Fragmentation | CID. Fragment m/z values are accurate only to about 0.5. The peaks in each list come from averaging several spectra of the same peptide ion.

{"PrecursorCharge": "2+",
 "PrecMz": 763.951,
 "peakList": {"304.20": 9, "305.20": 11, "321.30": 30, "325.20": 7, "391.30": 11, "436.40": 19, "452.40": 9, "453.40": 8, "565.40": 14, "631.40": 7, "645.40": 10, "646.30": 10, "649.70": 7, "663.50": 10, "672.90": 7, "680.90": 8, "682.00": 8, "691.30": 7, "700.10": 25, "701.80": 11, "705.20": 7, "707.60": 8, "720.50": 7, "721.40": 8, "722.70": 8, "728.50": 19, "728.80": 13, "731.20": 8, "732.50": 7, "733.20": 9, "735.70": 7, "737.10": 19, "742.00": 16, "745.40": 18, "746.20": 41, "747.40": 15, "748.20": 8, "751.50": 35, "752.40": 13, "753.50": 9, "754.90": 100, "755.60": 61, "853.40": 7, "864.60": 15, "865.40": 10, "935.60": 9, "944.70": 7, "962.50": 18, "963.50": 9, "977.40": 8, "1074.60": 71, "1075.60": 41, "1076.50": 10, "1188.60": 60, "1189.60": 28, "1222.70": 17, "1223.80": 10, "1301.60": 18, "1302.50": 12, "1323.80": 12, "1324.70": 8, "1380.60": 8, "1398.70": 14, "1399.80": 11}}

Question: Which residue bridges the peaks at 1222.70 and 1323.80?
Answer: The spacing of 101.10 matches threonine (T), whose residue mass is 101.05.

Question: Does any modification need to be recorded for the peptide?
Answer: No, there is none to report.

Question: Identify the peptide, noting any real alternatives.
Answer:
* KPLNPILGELFTGK 99%

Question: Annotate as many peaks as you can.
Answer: 305.20 [y3], 321.30 [b3-H2O], 436.40 [b4-NH3], 452.40 [y4], 565.40 [y5], 645.40 [b6-H2O], 646.30 [b6-NH3], 663.50 [b6], 700.10 [y13²⁺], 751.50 [y7], 752.40 [y7+i], 754.90 [precursor-H2O²⁺], 864.60 [y8], 865.40 [y8+i], 944.70 [b9-H2O], 962.50 [b9], 963.50 [b9+i], 977.40 [y9], 1074.60 [y10], 1188.60 [y11], 1189.60 [y11+i], 1222.70 [b11], 1223.80 [b11+i], 1301.60 [y12], 1302.50 [y12+i], 1323.80 [b12], 1324.70 [b12+i], 1398.70 [y13], 1399.80 [y13+i]

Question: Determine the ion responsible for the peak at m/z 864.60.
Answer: m/z 864.60 is identified as y8, representing the last 8 residues (LGELFTGK), charge 1+.

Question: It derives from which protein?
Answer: Protein kes1 (kes1, O74178), residues 110 to 123.